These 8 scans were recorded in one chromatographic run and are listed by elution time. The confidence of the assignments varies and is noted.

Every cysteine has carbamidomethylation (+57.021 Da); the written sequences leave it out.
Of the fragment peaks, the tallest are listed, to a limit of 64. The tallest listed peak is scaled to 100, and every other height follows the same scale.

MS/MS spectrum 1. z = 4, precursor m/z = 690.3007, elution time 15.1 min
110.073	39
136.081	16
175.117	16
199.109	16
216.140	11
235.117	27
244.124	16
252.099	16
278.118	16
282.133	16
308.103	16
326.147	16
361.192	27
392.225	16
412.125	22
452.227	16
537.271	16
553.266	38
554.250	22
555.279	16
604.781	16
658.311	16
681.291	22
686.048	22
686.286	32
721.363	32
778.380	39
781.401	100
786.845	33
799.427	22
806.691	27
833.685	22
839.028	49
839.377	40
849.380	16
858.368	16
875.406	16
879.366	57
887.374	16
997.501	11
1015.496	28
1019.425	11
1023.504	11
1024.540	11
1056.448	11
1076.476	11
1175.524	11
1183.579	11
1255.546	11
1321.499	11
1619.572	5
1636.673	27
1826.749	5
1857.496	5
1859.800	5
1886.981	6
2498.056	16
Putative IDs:
#1 SGVPFS(ph)PVRDPHM(ox)DM(ox)TNGPATNYR	probable, 85%
What each peak is: 175.12 y1, 452.23 y3, 553.27 y4, 721.36 y6, 778.38 y7, 1255.55 y11, 1636.67 y14, 839.03 y21+++, 1019.43 b18++, 875.41 y8-NH3, 2498.06 y21-NH3, 1024.54 b10-H3PO4, 686.05 precursor-NH3++++, 412.13 int PFS(ph), 110.07 imm. H

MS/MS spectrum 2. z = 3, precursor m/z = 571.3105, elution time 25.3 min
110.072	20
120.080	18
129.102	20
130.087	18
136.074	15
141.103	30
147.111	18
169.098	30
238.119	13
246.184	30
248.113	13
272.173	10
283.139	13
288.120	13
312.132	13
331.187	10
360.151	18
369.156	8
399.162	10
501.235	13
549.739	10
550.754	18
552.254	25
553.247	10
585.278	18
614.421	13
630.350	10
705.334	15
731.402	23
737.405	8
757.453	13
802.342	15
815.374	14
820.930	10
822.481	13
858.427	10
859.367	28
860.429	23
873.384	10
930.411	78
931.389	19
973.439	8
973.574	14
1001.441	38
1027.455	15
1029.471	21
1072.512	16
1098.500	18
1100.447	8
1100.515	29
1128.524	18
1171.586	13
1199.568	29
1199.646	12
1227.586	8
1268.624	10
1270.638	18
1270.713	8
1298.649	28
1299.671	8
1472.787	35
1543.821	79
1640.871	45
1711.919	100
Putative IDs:
#1 APAGGGGDRPFDAVVVVK	confident, 99%
What each peak is: 147.11 y1, 246.18 y2, 614.42 y6, 973.57 y9, 1472.79 y15, 1543.82 y16, 1640.87 y17, 820.93 y17++, 169.10 b2, 1098.50 b12, 585.28 b13++, 1268.62 b14, 129.10 y1-H2O, 130.09 y1-NH3, 141.10 a2, 1711.92 precursor, 283.14 int PAGG, 120.08 imm. F

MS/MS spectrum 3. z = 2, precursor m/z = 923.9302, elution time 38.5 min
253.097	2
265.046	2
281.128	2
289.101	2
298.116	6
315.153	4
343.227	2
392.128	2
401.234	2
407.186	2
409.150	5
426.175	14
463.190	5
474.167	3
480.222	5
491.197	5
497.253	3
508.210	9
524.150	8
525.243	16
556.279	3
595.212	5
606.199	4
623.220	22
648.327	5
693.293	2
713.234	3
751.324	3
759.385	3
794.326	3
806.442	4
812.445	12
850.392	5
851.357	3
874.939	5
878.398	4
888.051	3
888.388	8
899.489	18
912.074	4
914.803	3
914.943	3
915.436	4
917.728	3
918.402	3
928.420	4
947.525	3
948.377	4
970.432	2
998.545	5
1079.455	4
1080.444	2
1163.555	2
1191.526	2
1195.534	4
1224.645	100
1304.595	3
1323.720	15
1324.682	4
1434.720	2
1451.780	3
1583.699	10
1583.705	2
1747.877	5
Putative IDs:
#1 S(ph)NNQVPEVSPDLGSPVK	probable, 90%
What each peak is: 812.45 y8, 899.49 y9, 998.55 y10, 1224.65 y12, 1323.72 y13, 1451.78 y14, 524.15 b4, 623.22 b5, 948.38 b8, 1434.72 y14-NH3, 298.12 b3-H3PO4, 426.18 b4-H3PO4, 525.24 b5-H3PO4, 606.20 b5-NH3, 751.32 b7-H3PO4, 850.39 b8-H3PO4, 1583.70 b15-H2O, 874.94 precursor-H3PO4++, 914.94 precursor-H2O++, 915.44 precursor-NH3++

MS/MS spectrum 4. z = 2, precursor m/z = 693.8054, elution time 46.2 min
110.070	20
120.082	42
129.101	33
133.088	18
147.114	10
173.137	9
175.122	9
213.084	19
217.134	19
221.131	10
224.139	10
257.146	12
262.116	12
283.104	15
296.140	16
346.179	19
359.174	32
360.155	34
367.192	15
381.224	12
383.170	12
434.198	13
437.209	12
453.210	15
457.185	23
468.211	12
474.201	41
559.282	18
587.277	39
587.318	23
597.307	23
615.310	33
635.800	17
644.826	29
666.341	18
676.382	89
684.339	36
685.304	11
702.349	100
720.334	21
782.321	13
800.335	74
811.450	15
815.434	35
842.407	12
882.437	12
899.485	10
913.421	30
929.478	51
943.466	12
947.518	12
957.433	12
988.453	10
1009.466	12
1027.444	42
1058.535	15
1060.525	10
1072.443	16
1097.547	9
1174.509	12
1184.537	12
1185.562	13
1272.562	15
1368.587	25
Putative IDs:
#1 DPFNLSSS(ph)INGR	possible, 60%
#2 DPFNLSS(ph)SINGR	unlikely, 35%
What each peak is under the best match: 175.12 y1, 346.18 y3, 800.34 y7, 913.42 y8, 1027.44 y9, 1174.51 y10, 213.08 b2, 360.16 b3, 474.20 b4, 587.28 b5, 615.31 y6-H3PO4, 702.35 y7-H3PO4, 782.32 y7-H2O, 815.43 y8-H3PO4, 929.48 y9-H3PO4, 1009.47 y9-H2O, 943.47 b9-H3PO4, 559.28 a5, 644.83 precursor-H3PO4++, 685.30 precursor-NH3++, 262.12 int FN, 120.08 imm. F

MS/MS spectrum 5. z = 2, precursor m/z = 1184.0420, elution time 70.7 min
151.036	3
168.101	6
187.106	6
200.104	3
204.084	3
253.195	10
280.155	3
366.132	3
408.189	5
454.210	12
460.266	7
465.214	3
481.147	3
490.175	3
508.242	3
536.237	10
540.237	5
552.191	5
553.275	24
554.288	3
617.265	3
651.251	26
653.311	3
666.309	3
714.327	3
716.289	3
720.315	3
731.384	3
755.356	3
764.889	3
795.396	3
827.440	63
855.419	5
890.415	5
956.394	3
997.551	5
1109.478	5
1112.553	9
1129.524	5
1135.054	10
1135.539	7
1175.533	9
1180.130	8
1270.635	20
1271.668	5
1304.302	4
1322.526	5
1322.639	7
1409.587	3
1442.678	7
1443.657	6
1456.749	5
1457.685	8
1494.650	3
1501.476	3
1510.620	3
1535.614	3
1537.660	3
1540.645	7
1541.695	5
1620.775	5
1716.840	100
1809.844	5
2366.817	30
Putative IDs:
#1 S(ph)AQNAVPYWSADGIPAAQAQNK	probable, 90%
What each peak is: 827.44 y8, 997.55 y10, 1112.55 y11, 1270.64 y13, 1716.84 y16, 481.15 b4, 552.19 b5, 651.25 b6, 1540.65 b14, 454.21 b5-H3PO4, 553.28 b6-H3PO4, 1442.68 b14-H3PO4, 1809.84 b18-H3PO4, 1135.05 precursor-H3PO4++, 1175.53 precursor-NH3++, 200.10 int AQ

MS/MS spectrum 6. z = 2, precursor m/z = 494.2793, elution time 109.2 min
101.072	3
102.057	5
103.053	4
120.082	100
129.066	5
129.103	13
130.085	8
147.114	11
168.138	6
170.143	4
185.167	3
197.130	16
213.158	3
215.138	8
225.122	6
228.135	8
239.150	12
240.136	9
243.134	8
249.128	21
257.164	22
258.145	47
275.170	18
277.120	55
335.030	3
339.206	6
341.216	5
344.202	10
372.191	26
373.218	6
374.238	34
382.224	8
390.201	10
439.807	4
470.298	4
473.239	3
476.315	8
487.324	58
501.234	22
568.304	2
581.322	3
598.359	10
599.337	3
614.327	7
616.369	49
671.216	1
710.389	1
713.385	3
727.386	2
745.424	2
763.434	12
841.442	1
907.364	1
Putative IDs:
#1 (pyro)-QLFELVQK	confident, 99%
What each peak is: 147.11 y1, 275.17 y2, 374.24 y3, 487.32 y4, 616.37 y5, 763.43 y6, 382.22 y6++, 225.12 b2, 372.19 b3, 501.23 b4, 614.33 b5, 713.39 b6, 841.44 b7, 129.10 y1-H2O, 130.09 y1-NH3, 258.15 y2-NH3, 470.30 y4-NH3, 598.36 y5-H2O, 599.34 y5-NH3, 745.42 y6-H2O, 373.22 y6-H2O++, 197.13 a2, 344.20 a3, 473.24 a4, 213.16 int LV, 215.14 int EL-CO, 228.14 int VQ, 243.13 int EL, 277.12 int FE, 341.22 int LVQ, 390.20 int LFE, 101.07 imm. Q, 120.08 imm. F

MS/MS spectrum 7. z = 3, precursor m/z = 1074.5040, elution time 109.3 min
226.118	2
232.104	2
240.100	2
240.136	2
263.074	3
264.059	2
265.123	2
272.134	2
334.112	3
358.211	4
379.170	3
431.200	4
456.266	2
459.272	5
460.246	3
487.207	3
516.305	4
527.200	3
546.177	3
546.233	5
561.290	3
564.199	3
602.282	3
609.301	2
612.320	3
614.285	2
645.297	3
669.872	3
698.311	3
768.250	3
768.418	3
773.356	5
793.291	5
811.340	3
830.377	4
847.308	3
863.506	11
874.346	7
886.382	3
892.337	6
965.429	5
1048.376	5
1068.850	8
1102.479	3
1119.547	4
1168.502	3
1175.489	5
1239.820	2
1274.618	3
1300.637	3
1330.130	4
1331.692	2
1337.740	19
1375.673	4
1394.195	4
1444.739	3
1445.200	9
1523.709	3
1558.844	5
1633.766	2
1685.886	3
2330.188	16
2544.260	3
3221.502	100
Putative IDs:
#1 M(ox)DATENDVPGEFDVQGYPTLYFVTPSGKK	probable, 90%
What each peak is: 516.31 y5, 863.51 y8, 1337.74 y12, 1685.89 y15, 2330.19 y21, 2544.26 y23, 1394.20 y25++, 263.07 b2, 334.11 b3, 564.20 b5, 892.34 b8, 546.18 b5-H2O, 3221.50 precursor

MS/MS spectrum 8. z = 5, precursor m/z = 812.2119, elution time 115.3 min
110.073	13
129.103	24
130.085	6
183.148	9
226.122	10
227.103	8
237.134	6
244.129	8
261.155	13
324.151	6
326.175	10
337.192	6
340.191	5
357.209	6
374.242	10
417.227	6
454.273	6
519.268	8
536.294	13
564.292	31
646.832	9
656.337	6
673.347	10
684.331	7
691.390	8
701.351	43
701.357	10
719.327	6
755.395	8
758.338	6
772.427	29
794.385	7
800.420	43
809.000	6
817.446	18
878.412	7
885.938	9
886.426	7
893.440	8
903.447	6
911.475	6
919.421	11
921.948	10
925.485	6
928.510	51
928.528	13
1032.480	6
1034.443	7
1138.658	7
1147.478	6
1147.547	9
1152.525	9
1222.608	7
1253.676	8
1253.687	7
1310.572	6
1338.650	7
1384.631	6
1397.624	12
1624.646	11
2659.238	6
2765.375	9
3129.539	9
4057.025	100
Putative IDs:
#1 RPYFHVKPLDKPELENWHSYLDFIEREEDINK	probable, 90%
What each peak is: 261.16 y2, 374.24 y3, 903.45 y7, 1032.48 y8, 646.83 y10++, 885.94 y14++, 1338.65 y21++, 3129.54 y25, 417.23 b3, 564.29 b4, 701.35 b5, 800.42 b6, 928.51 b7, 1138.66 b9, 1253.68 b10, 691.39 b11++, 925.49 b15++, 2765.38 b22, 129.10 y1-H2O, 130.09 y1-NH3, 244.13 y2-NH3, 357.21 y3-NH3, 886.43 y7-NH3, 2659.24 y21-NH3, 237.13 b2-NH3, 684.33 b5-NH3, 911.48 b7-NH3, 536.29 a4, 772.43 a6, 4057.03 precursor, 227.10 int PE, 110.07 imm. H

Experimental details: Conditions of this sample: organism: Hordeum vulgare; strain: Golden Promise; material: embryo; extract: phosphopeptide enrichment (HAMMOC, titania). Digestion: trypsin. The instrument used was TripleTOF 5600.